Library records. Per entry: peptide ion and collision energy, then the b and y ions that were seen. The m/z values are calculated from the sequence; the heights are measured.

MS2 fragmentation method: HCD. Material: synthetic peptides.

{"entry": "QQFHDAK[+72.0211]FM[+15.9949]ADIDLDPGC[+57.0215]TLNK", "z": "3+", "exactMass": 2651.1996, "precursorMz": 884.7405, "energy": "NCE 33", "msms": [[147.113, 999, "y1"], [261.156, 269, "y2"], [374.240, 80, "y3"], [404.193, 91, "b3"], [475.287, 131, "y4"], [789.392, 89, "y7"], [818.359, 500, "b13^2+"], [863.395, 76, "y15^2+"], [1125.014, 90, "y19^2+"]]}

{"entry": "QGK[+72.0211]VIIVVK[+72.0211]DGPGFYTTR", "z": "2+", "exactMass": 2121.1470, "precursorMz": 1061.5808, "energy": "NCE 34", "msms": [[175.119, 193, "y1"], [186.087, 36, "b2"], [276.167, 40, "y2"], [377.214, 46, "y3"], [386.203, 503, "b3"], [485.272, 170, "b4"], [540.278, 38, "y4"], [598.356, 57, "b5"], [841.420, 88, "y7"], [898.442, 999, "y8"], [1013.469, 130, "y9"], [1213.585, 180, "y10"], [1312.653, 212, "y11"], [1411.722, 270, "y12"], [1524.806, 224, "y13"], [1637.890, 119, "y14"], [1736.958, 36, "y15"]]}

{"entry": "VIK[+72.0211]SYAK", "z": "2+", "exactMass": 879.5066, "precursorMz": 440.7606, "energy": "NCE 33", "msms": [[147.113, 192, "y1"], [213.160, 96, "b2"], [218.150, 206, "y2"], [334.684, 26, "y5^2+"], [381.213, 229, "y3"], [391.226, 103, "y6^2+"], [413.276, 34, "b3"], [468.245, 445, "y4"], [668.361, 999, "y5"], [781.445, 365, "y6"]]}

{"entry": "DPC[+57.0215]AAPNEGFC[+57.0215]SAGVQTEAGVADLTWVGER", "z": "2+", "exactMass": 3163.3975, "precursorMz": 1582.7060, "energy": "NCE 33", "msms": [[175.119, 446, "y1"], [361.183, 727, "y3"], [373.118, 392, "b3"], [444.155, 999, "b4"], [460.251, 472, "y4"], [515.192, 923, "b5"], [646.331, 400, "y5"], [747.378, 296, "y6"], [860.462, 677, "y7"], [975.489, 384, "y8"], [1046.526, 596, "y9"], [1202.616, 351, "y11"], [1273.654, 562, "y12"], [1503.744, 385, "y14"], [1631.802, 385, "y15"]]}